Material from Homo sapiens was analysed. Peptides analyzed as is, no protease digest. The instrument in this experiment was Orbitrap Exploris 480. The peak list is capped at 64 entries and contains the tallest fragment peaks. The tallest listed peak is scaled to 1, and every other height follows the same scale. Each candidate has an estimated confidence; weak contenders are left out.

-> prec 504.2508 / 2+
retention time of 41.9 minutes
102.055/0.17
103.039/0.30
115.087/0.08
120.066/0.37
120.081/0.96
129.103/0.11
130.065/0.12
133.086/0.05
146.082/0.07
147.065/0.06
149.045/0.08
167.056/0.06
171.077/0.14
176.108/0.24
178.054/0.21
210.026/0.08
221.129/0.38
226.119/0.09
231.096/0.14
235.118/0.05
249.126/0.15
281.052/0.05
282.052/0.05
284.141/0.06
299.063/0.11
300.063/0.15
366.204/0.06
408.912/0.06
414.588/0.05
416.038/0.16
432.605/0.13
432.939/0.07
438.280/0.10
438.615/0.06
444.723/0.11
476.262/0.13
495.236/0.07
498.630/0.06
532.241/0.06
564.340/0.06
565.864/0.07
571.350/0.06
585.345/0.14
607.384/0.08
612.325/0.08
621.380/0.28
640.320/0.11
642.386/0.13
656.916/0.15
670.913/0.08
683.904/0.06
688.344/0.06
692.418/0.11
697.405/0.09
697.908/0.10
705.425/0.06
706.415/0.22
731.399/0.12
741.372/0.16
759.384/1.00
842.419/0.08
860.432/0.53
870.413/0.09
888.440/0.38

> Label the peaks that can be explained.
120.07 (y(1) +T) | 532.24 (y(4) +PWE) | 688.34 (y(5) +R) | 860.43 (y(7) +TA) | 249.13 (b(2) +FT) | 476.26 (b(4) +AR) | 888.44 (b(7) +PWE) | 444.72 (b(7)++) | 102.06 (y(1)-H2O) | 231.10 (y(2)-H2O) | 842.42 (y(7)-H2O) | 221.13 (a(2)) | 284.14 (internal-PW) | 120.08 (imm(F))

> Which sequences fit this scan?
FTARPWET
Match confidence: near certain
Other possibilities: none found

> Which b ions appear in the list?
b2, b4 and b7.

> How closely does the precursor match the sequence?
Calculation gives m/z 504.2509, hence an error of -0.2 ppm.

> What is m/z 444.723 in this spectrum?
The ion observed at m/z 444.723 is b(7)++. It represents the first 7 residues (FTARPWE), charge 2+.